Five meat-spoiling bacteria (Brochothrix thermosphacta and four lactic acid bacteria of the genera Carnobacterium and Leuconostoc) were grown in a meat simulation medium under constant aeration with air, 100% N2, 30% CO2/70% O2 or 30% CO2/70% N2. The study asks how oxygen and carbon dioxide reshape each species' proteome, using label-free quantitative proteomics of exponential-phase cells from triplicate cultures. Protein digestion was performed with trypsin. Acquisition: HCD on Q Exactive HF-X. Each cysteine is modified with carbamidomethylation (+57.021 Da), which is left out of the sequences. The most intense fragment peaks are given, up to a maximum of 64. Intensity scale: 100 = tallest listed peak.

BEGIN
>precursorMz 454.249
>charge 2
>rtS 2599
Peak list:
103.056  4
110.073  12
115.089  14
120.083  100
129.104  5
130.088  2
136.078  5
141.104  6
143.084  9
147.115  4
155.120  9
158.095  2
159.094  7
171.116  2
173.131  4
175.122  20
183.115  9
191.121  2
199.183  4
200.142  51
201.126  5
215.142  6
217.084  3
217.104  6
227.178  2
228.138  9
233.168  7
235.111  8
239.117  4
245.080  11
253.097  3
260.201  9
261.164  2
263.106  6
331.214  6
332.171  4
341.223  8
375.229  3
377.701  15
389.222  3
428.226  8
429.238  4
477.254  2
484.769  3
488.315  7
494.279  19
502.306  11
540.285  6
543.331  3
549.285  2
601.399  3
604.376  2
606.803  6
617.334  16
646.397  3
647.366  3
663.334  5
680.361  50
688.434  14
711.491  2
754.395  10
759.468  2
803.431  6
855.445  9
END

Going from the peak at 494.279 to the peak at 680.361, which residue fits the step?
Gap of 186.082 observed, consistent with residue mass 186.079 for tryptophan (W).

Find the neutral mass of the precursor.
Applying (m/z − 1.00728) × 2 yields 906.483 Da.

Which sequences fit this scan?
NIWYGVR [highly likely]

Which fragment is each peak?
200.142 a2, 680.361 y5, 175.122 y1, 494.279 y4, 228.138 b2, 159.094 W immonium, 331.214 y3, 663.334 y5-NH3, 136.078 Y immonium, 332.171 y5-NH3 2+, 158.095 y1-NH3, 477.254 y4-NH3
Likely co-fragmented peptide: FDELTHDLVDR, 3+, precursor 453.90. Ions: 263.106 b2, 389.222 y3, 502.306 y4, 617.334 y5, 754.395 y6, 855.445 y7